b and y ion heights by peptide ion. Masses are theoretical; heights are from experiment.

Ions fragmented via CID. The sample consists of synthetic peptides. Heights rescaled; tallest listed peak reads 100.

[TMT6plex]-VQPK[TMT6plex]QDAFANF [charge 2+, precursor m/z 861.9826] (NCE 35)
```
329.239: 9 b1
457.297: 14 b2
520.337: 4 b5++
569.272: 3 y5
577.850: 100 b6++
613.369: 17 b7++
686.903: 32 b8++
722.422: 39 b9++
779.443: 44 b10++
911.608: 2 b4
1039.666: 2 b5
1154.693: 5 b6
1225.730: 2 b7
1266.668: 19 y9
1372.799: 1 b8
1394.727: 5 y10
1443.836: 1 b9
```

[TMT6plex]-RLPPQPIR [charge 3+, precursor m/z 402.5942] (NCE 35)
```
175.119: 40 y1
193.639: 51 b1++
250.181: 11 b2++
257.161: 1 y4++
288.203: 5 y2
298.708: 15 b3++
305.687: 21 y5++
347.234: 18 b4++
354.214: 33 y6++
385.256: 100 y3
386.271: 43 b1
411.263: 59 b5++
459.790: 40 b6++
499.355: 6 b2
513.314: 11 y4
516.332: 91 b7++
596.408: 1 b3
610.367: 33 y5
693.461: 1 b4
707.420: 31 y6
820.504: 3 y7
821.519: 7 b5
```

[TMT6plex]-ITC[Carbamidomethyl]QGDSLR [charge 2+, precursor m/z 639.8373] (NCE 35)
```
288.203: 2 y2
343.254: 15 b1
375.235: 72 y3
444.302: 7 b2
490.262: 1 y4
547.283: 4 y5
604.333: 5 b3
675.342: 3 y6
732.391: 7 b4
789.413: 5 b5
835.373: 8 y7
904.440: 100 b6
936.420: 36 y8
991.472: 13 b7
1104.556: 11 b8
```

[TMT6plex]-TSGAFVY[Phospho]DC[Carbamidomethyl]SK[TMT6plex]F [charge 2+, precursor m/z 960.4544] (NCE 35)
```
331.218: 11 b1
418.250: 10 b2
475.271: 11 b3
523.344: 11 y2
546.308: 31 b4
564.735: 1 y6++
610.376: 12 y3
614.270: 2 y7++
687.804: 1 y8++
693.377: 28 b5
723.322: 1 y9++
751.833: 7 y10++
770.407: 100 y4
792.445: 38 b6
795.349: 9 y11++
877.915: 43 b11++
885.434: 48 y5
1035.475: 7 b7
1128.463: 23 y6
1150.502: 74 b8
1227.532: 20 y7
1310.533: 7 b9
1374.600: 30 y8
1397.565: 2 b10
1445.637: 8 y9
1502.659: 11 y10
1589.691: 9 y11
```

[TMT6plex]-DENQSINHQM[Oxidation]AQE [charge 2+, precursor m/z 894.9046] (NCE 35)
```
345.197: 7 b1
474.240: 7 b2
584.283: 11 b8++
588.283: 7 b3
622.250: 7 y5
648.312: 48 b9++
716.341: 15 b4
721.830: 59 b10++
722.810: 4 y12++
757.349: 52 b11++
759.309: 15 y6
803.373: 15 b5
821.378: 100 b12++
873.352: 22 y7
916.457: 30 b6
1030.500: 33 b7
1073.468: 4 y9
1167.559: 37 b8
1295.618: 15 b9
1315.570: 4 y11
1444.612: 4 y12
```

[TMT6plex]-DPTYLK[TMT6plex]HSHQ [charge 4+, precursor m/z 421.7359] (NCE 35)
```
147.076: 11 y1
254.617: 5 y4++
284.135: 4 y2
289.166: 1 y5+++
326.861: 8 y6+++
345.197: 72 b1
371.167: 7 y3
381.215: 10 y7+++
433.246: 21 y5++
438.592: 6 b7+++
442.250: 8 b2
447.249: 88 y9+++
467.603: 7 b8+++
489.788: 40 y6++
508.226: 23 y4
513.289: 100 b9+++
543.298: 19 b3
571.319: 53 y7++
588.855: 23 b6++
621.843: 5 y8++
657.385: 3 b7++
700.901: 3 b8++
706.361: 15 b4
```